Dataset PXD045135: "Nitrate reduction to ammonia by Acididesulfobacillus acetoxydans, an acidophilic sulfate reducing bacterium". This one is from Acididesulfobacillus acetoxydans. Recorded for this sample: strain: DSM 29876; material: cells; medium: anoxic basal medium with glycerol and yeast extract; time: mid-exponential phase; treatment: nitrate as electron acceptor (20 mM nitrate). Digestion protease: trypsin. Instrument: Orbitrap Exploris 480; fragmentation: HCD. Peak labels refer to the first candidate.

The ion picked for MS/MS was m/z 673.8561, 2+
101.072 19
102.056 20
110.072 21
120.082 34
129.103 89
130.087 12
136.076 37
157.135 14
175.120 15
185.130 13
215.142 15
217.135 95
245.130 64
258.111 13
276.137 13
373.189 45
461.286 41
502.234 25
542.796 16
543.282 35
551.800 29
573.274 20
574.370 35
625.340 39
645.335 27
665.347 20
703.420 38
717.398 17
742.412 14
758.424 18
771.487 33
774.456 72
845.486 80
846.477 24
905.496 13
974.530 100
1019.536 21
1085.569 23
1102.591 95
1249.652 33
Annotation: y4 461.286; y5 574.370; y6 703.420; y7 774.456; y8 845.486; y9 974.530; y10 1102.591; y10^2 551.800; y11 1249.652; y11^2 625.340; b2 245.130; b3 373.189; b4 502.234; b5 573.274; y1-18 129.103; y1-17 130.087; y10-17 1085.569; y10-18^2 542.796; y10-17^2 543.282; a2 217.135; parent-17^2 665.347; internal-QE 258.111; internal-FQ 276.137; Imm-Q 101.072; Imm-E 102.056; Imm-F 120.082
ID: PFQEAAEIGTRK (prob. 90%)
Calculated monoisotopic mass: 1345.6990 Da
Bond coverage: 8 of 11
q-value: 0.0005
Source protein: Stage IV sporulation protein A (DEACI_2607, A0A8S0Y3G1)
Species: Acididesulfobacillus acetoxydans
Measured neutral mass: 1345.698 Da
Order not shown by the fragments: G9-K12